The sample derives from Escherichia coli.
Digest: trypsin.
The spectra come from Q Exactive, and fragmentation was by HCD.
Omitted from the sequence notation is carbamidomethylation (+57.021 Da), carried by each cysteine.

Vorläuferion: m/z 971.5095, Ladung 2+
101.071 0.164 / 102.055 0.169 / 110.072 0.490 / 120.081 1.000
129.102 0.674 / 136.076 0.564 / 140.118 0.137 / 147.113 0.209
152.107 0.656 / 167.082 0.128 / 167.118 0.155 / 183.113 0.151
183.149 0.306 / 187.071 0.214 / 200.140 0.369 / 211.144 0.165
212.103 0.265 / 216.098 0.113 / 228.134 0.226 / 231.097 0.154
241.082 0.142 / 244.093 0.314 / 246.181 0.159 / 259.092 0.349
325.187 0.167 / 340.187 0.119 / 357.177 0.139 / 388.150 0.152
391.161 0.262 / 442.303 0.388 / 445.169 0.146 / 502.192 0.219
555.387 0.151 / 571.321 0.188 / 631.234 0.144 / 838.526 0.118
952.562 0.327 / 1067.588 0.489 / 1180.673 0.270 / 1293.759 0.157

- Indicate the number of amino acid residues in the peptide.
  17 amino acid residues.

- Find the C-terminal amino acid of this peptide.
  K (lysine).

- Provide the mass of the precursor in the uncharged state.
  A neutral mass of 1941.004 Da follows from (m/z − 1.00728) × 2.

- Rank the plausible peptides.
  - EEFGGELIDGGPWLK(cr)VK, probability 0.90

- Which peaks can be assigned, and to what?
  120.081 (F immonium), 129.102 (y1-H2O+), 1067.588 (y9+), 442.303 (y3+), 259.092 (b2+), 952.562 (y8+), 244.093 (int. GGE), 1180.673 (y10+), 212.103 (int. GGP), 391.161 (int. EFGG), 502.192 (b5-H2O+), 187.071 (int. GE), 147.113 (y1+), 102.055 (a1+), 246.181 (y2+), 1293.759 (y11+), 231.097 (a2+), 388.150 (b3-H2O+), 555.387 (y4+), 445.169 (b4-H2O+), 631.234 (b6-H2O+), 241.082 (b2-H2O+), 357.177 (int. GGEL), 838.526 (y6+)

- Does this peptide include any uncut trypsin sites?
  Zero.

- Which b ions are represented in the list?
  b2.

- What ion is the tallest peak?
  Ion F immonium is the peak at m/z 120.081: the immonium ion of phenylalanine.

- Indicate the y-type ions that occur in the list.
  y1, y2, y3, y4, y6, y8, y9, y10 and y11.